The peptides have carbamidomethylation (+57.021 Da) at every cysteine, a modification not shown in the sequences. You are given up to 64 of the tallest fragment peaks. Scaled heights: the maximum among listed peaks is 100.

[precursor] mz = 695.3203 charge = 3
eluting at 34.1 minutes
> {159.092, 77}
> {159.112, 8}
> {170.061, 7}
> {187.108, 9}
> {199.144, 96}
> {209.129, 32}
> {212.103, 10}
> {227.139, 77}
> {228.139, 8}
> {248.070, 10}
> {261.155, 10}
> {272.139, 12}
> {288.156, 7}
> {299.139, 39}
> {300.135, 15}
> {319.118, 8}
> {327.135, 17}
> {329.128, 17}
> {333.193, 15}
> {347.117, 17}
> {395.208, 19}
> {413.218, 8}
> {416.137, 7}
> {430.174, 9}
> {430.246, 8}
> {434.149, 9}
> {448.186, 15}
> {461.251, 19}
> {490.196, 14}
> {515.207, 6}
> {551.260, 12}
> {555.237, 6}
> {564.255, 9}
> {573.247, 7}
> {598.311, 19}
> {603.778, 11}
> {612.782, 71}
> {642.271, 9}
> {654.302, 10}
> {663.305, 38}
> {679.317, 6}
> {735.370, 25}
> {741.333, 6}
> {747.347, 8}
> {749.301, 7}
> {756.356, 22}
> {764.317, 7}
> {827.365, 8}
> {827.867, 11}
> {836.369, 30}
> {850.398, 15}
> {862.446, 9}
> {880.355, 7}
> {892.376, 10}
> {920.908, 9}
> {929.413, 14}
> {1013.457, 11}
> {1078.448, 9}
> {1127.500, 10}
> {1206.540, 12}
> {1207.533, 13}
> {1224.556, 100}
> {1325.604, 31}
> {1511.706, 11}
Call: [+26.0157]-ISWCSVTPNYDHHGAWK
Confidence in the match: probable
Precursor mass error: +1.0 ppm; Bond coverage: 12 of 16; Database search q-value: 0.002; Observed mass: 2082.939 Da; Stretches of unproven order: I1-S2, S5-V6, G14-A15, W16-K17
Interpreted peaks:
ion	m/z
y2	333.193
y4	461.251
y5	598.311
y6	735.370
y7	850.398
y8	1013.457
y9	1127.500
y9^2+	564.255
y10	1224.556
y10^2+	612.782
y11	1325.604
y11^2+	663.305
y13	1511.706
y13^2+	756.356
y14^2+	836.369
y15^2+	929.413
b2	227.139
b3	413.218
b4	573.247
y10-H2O	1206.540
y10-NH3	1207.533
y10-H2O^2+	603.778
y11-H2O^2+	654.302
y13-H2O^2+	747.347
y14-H2O^2+	827.365
b2-H2O	209.129
b3-H2O	395.208
b4-H2O	555.237
b5-H2O	642.271
b6-H2O	741.333
a2	199.144
int SV-CO	159.112
int SV	187.108
int PN	212.103
int CS	248.070
int SVT	288.156
int WC	347.117
int SWC-H2O	416.137
int SWC	434.149
int CSVT	448.186
int PNYD	490.196
imm. W	159.092
y14-H2O^2+ iso1	827.867

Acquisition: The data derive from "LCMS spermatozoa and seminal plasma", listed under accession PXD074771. Origin (species): Equus caballus. Conditions of this sample: material: spermatozoa (semen pellet). enzyme=trypsin. Fragment spectra were generated by HCD and measured on Q Exactive HF.